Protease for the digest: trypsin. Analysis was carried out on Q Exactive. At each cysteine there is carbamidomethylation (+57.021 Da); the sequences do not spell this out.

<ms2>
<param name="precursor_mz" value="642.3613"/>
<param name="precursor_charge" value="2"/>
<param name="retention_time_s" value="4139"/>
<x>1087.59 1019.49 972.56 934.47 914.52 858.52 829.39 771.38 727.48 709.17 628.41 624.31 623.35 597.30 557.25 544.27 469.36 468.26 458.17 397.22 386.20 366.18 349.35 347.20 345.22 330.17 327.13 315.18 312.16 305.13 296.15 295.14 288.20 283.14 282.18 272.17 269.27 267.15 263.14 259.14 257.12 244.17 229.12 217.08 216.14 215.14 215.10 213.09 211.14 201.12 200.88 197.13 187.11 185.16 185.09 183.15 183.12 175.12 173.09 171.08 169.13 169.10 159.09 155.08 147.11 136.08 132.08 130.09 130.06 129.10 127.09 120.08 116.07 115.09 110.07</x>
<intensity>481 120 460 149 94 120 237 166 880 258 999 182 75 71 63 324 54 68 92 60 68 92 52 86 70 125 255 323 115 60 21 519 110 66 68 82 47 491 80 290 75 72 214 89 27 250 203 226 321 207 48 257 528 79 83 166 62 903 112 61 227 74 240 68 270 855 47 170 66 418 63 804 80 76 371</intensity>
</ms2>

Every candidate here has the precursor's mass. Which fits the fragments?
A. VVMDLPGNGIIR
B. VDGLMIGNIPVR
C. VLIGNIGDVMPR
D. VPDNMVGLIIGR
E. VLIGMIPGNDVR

Result: D, VPDNMVGLIIGR. b and y ions matched in the spectrum: 2 for A, 2 for B, 2 for C, 9 for D and 1 for E.

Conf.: 98%
Ion assignments: 175.12 [y1 +R], 345.22 [y3 +IG], 628.41 [y6 +GLI], 727.48 [y7 +V], 858.52 [y8 +M], 972.56 [y9 +N], 1087.59 [y10 +D], 197.13 [b2 +VP], 312.16 [b3 +D], 169.13 [a2], 327.13 [internal PDN], 458.17 [internal PDNM]